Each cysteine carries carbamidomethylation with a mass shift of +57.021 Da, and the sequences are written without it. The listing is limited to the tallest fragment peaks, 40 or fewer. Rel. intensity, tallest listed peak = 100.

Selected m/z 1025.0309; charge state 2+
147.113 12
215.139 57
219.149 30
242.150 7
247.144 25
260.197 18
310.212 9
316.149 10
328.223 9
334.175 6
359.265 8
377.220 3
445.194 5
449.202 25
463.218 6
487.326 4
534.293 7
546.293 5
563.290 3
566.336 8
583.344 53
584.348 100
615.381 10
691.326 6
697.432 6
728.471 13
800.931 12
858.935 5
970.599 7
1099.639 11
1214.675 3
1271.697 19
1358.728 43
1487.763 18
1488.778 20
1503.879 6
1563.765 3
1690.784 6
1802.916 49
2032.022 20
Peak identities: 147.11 = y1, 260.20 = y2, 359.27 = y3, 487.33 = y4, 615.38 = y5, 728.47 = y6, 970.60 = y8, 1099.64 = y9, 1214.68 = y10, 1271.70 = y11, 1358.73 = y12, 1487.76 = y13, 800.93 = y14++, 1802.92 = y16, 247.14 = b2, 334.18 = b3, 449.20 = b4, 691.33 = b6, 1690.78 = b15, 219.15 = a2, 242.15 = internal-LQ, 316.15 = internal-SDI, 445.19 = internal-SDIE, 1488.78 = y13 iso1
What it could be:
* FVSDIESGDENKLQQVLK	firm, 99%
Mods: none | Elemental formula: C89H145N23O32 | Theoretical neutral mass: 2048.0426 Da | Explained intensity: 55% | Bond coverage: 15 of 17 | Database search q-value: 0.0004 | Neutral mass: 2048.047 Da

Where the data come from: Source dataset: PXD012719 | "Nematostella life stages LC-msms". The sample comes from Nematostella vectensis. Proteins were digested with trypsin. The instrument used was Q Exactive. Multiply charged fragments may be listed at their singly charged m/z, since the data were charge-deconvoluted.